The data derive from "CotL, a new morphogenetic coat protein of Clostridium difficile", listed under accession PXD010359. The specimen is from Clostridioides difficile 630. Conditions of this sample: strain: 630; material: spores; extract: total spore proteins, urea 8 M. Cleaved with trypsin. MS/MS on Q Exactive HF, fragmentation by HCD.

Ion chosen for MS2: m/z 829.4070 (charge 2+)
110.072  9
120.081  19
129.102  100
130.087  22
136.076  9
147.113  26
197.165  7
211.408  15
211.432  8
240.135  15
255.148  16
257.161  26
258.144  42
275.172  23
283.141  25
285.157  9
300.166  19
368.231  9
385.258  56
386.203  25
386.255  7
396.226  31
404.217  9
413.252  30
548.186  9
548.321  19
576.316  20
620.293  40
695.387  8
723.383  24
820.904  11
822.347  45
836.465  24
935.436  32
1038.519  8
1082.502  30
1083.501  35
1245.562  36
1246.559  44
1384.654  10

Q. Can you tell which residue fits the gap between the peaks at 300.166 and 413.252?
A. Taking the difference yields 113.086, in agreement with leucine or isoleucine (L/I), residue mass 113.084.

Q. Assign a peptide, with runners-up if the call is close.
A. KGNIYFISDSEEQK
ID confidence: 99%

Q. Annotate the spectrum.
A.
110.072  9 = n/a
120.081  19 = immonium F
129.102  100 = y1-H2O
130.087  22 = y1-NH3
136.076  9 = immonium Y
147.113  26 = y1
197.165  7 = n/a
211.408  15 = n/a
211.432  8 = n/a
240.135  15 = n/a
255.148  16 = n/a
257.161  26 = y2-H2O
258.144  42 = y2-NH3
275.172  23 = y2
283.141  25 = b3-NH3
285.157  9 = int. GNI
300.166  19 = b3
368.231  9 = n/a
385.258  56 = a4
386.203  25 = y3-H2O
386.255  7 = n/a
396.226  31 = b4-NH3
404.217  9 = y3
413.252  30 = b4
548.186  9 = n/a
548.321  19 = a5
576.316  20 = b5
620.293  40 = y5
695.387  8 = a6
723.383  24 = b6
820.904  11 = precursor-NH3++
822.347  45 = y7
836.465  24 = b7
935.436  32 = y8
1038.519  8 = b9
1082.502  30 = y9
1083.501  35 = y9 iso1
1245.562  36 = y10
1246.559  44 = y10 iso1
1384.654  10 = n/a

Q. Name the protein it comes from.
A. Uncharacterized protein (CD630_05890, Q189D4), residues 687 to 700.

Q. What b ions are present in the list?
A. b3, b4, b5, b6, b7 and b9.

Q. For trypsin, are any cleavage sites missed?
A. Yes, 1: after K1.